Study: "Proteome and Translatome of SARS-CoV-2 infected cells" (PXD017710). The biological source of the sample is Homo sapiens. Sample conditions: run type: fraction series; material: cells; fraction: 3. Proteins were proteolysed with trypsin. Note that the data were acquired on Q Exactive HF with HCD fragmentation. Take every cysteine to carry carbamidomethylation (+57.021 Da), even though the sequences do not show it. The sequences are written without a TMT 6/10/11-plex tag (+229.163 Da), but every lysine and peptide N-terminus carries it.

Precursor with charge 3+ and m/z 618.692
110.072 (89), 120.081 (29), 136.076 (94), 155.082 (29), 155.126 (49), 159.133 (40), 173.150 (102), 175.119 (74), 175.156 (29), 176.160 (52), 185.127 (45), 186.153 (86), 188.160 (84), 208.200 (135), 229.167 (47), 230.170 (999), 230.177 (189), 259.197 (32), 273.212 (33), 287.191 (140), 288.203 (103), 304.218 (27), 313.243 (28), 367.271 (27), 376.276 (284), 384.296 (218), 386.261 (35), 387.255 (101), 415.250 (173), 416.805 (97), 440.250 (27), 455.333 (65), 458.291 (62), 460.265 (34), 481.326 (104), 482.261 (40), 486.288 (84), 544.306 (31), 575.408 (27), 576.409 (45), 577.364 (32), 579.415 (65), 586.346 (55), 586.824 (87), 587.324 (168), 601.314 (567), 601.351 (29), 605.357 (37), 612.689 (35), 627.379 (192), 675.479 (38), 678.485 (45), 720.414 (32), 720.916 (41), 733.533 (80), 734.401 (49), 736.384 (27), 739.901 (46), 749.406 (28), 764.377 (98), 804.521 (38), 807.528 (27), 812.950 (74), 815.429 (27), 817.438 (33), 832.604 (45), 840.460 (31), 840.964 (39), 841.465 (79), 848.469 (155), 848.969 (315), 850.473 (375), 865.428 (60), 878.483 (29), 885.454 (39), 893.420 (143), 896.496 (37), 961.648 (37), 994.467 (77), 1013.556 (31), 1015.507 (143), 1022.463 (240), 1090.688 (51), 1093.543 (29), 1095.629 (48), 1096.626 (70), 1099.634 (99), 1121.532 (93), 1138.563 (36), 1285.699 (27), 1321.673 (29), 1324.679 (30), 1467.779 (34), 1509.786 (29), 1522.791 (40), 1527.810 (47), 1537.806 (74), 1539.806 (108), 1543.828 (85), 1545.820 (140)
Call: GQADYEEVKK 99%
Mods: only the fixed ones; Formula: C74[13C]12H139N16[15N]3O25; Monoisotopic mass: 1853.0503 Da; Explained intensity: 46%; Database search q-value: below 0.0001; Residues the ladder does not order: none
Fragment matches: 136.076 is Y immonium; 230.170 is whole tag; 259.197 is a1; 287.191 is b1; 367.271 is y2 2+; 376.276 is y1; 387.255 is a2; 415.250 is b2; 416.805 is y3 2+; 458.291 is a3; 481.326 is y4 2+; 486.288 is b3; 601.314 is b4; 612.689 is prec-H2O 3+; 627.379 is y6 2+; 720.414 is y8 2+; 720.916 is y8 2+ 13C; 733.533 is y2; 736.384 is a5; 739.901 is b9 2+; 764.377 is b5; 832.604 is y3; 865.428 is a6; 893.420 is b6; 961.648 is y4; 994.467 is a7; 1022.463 is b7; 1090.688 is y5; 1093.543 is a8; 1121.532 is b8